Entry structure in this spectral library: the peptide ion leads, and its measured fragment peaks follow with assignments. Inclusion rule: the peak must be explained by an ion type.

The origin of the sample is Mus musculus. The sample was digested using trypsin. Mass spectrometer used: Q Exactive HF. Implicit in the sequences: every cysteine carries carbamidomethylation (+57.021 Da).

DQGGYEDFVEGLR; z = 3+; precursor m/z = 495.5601
112.087	2 [R-NH3 immonium]
120.081	90 [F immonium]
136.076	39 [Y immonium]
158.092	14 [y1-NH3+]
175.119	32 [y1+]
187.071	3 [int EG]
193.097	6 [int GY-CO]
201.123	5 [int VE-CO]
219.150	14 [int FV-CO]
221.093	3 [int GY]
226.083	4 [b2-H2O+]
227.066	10 [b2-NH3+]
229.118	3 [int VE]
235.107	6 [int DF-CO]
244.093	9 [b2+]
247.145	4 [int FV]
263.102	3 [int DF]
271.175	5 [y2-NH3+]
278.114	4 [int GGY]
286.141	5 [int VEG]
288.203	4 [y2+]
293.113	4 [int YE]
301.115	4 [b3+]
328.198	5 [y3-NH3+]
341.107	5 [b4-NH3+]
345.224	56 [y3+]
358.135	5 [b4+]
408.140	6 [int YED]
456.257	15 [y4-H2O+]
457.241	7 [y4-NH3+]
474.267	100 [y4+]
493.206	5 [a5+]
504.174	4 [b5-NH3+]
521.200	3 [b5+]
573.335	51 [y5+]
720.408	15 [y6+]
765.270	4 [b7+]
835.427	10 [y7+]
Estimated confidence: 99%

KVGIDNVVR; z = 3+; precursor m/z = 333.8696
72.081	73 [V immonium]
84.081	85 [K-NH3 immonium]
86.097	54 [L/I immonium]
87.056	13 [N immonium]
88.040	25 [D immonium]
101.108	6 [a1+]
143.118	15 [int GI-CO]
158.092	11 [y1-NH3+]
171.113	7 [int GI]
175.119	75 [y1+]
210.158	5 [b2-H2O+]
211.144	4 [b2-NH3+]
228.171	5 [b2+]
230.077	3 [int DN]
257.160	8 [y2-NH3+]
268.165	6 [b3-NH3+]
274.187	100 [y2+]
285.192	16 [b3+]
370.282	9 [a4+]
373.256	19 [y3+]
398.275	11 [b4+]
470.272	15 [y4-NH3+]
487.299	10 [y4+]
513.306	9 [b5+]
585.299	16 [y5-NH3+]
610.318	8 [b6-NH3+]
627.346	8 [b6+]
Estimated confidence: 99%

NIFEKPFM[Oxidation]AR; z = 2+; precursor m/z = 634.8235
120.081	21 [F immonium]
175.119	9 [y1+]
200.139	100 [a2+]
228.134	32 [b2+]
246.156	3 [y2+]
375.202	14 [b3+]
573.315	86 [y5-CH4SO+]
637.312	55 [y5+]
701.410	41 [y6-CH4SO+]
765.408	23 [y6+]
830.451	35 [y7-CH4SO+]
894.448	9 [y7+]
977.520	72 [y8-CH4SO+]
1041.518	27 [y8+]
Estimated confidence: 98%

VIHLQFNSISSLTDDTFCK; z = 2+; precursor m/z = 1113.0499
185.165	3 [a2+]
217.082	3 [int TD]
223.156	15 [int IH-CO]
242.150	4 [int LQ]
251.150	30 [int IH]
289.133	6 [y2-H2O+]
290.118	3 [y2-NH3+]
307.143	31 [y2+]
332.109	5 [int TDD]
332.208	17 [b3-H2O+]
350.219	100 [b3+]
364.236	4 [int IHL]
379.208	9 [int HLQ]
435.306	7 [a4+]
454.211	12 [y3+]
463.302	19 [b4+]
555.258	22 [y4+]
563.367	3 [a5+]
591.365	17 [b5+]
670.287	21 [y5+]
738.429	8 [b6+]
785.313	11 [y6+]
852.479	7 [b7+]
886.360	18 [y7+]
921.504	8 [b8-H2O+]
939.503	6 [b8+]
999.448	12 [y8+]
1034.569	8 [b9-H2O+]
1086.482	12 [y9+]
1173.515	27 [y10+]
1286.597	4 [y11+]
1373.640	13 [y12+]
1470.643	3 [y13-NH3+]
1487.668	10 [y13+]
1634.734	8 [y14+]
1745.780	8 [y15-NH3+]
Estimated confidence: 99%